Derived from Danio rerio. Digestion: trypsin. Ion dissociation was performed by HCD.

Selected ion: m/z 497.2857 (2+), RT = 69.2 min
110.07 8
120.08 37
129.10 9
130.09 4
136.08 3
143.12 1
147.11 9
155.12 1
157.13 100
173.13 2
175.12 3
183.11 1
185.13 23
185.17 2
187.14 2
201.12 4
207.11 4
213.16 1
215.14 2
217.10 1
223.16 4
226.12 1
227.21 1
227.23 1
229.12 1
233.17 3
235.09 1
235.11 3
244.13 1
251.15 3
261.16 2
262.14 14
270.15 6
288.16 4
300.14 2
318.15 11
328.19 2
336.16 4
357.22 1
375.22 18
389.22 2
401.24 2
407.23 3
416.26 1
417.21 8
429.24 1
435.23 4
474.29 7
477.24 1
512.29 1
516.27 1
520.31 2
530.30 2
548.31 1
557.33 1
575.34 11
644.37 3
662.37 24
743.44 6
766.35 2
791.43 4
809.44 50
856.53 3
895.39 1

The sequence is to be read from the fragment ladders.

The neutral mass of the precursor (m/z 497.2857, 2+) is 992.557 Da.

Stepping through the y ions from the C-terminus, beginning from water plus a proton (19.018):
y1 147.11: +128.09 = K
y2 262.14: +115.03 = D
y3 375.22: +113.08 = L/I
y4 474.29: +99.07 = V
y5 575.34: +101.05 = T
y6 662.37: +87.03 = S
y7 809.44: +147.07 = F
From the last y ion to the intact peptide (MH+): 184.12 = a gap that fits A + L/I (order open)

These singly charged ions give only part of the sequence: <184.12>FSTVLDK. Mass does not tell L from I, so L stands for either.

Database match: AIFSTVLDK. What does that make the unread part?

184.12 = AI (calculated 184.121)
Its calculated mass is 992.554 Da, and the precursor gives 992.557.

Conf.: 0.99
Assigned peaks:
147.11  y1
262.14  y2
375.22  y3
474.29  y4
575.34  y5
662.37  y6
809.44  y7
185.13  b2
129.10  y1-H2O
130.09  y1-NH3
244.13  y2-H2O
357.22  y3-H2O
557.33  y5-H2O
644.37  y6-H2O
791.43  y7-H2O
157.13  a2
173.13  internal TV-CO
183.11  internal TV-H2O
185.17  internal VL-CO
201.12  internal TV
207.11  internal FS-CO
213.16  internal VL
217.10  internal FS-H2O
229.12  internal LD
233.17  internal IF-CO
235.11  internal FS
261.16  internal IF
270.15  internal STV-H2O
288.16  internal STV
318.15  internal FST-H2O
328.19  internal VLD
336.16  internal FST
401.24  internal STVL
429.24  internal TVLD
435.23  internal FSTV
120.08  imm(F)